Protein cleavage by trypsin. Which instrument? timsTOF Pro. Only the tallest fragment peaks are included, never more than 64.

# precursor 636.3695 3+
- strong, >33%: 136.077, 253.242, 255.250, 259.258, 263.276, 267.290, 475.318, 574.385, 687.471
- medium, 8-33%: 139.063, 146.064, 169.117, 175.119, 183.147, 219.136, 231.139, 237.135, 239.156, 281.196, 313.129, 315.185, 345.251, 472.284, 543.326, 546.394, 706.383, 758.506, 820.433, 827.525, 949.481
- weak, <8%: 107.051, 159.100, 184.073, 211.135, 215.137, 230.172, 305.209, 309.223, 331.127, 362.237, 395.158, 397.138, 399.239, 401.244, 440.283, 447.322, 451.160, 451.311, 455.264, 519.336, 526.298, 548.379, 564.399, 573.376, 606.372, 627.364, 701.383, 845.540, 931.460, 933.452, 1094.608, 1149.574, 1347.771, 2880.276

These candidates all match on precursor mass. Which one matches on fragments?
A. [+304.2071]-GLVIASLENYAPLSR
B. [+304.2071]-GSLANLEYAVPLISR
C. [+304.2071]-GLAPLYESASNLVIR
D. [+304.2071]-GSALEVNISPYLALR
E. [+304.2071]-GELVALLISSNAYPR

[+304.2071]-GLVIASLENYAPLSR, option A. b and y ions with a match: 13 for A, 2 for B, 3 for C, 2 for D and 2 for E.

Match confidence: secure
Fragment matches: 175.119 = y1, 472.284 = y4, 543.326 = y5, 706.383 = y6, 820.433 = y7, 949.481 = y8, 1149.574 = y10, 362.237 = b1, 475.318 = b2, 574.385 = b3, 687.471 = b4, 758.506 = b5, 845.540 = b6, 455.264 = y4-NH3, 526.298 = y5-NH3, 931.460 = y8-H2O, 827.525 = b6-H2O, 1347.771 = b10-NH3, 447.322 = a2, 546.394 = a3, 136.077 = imm. Y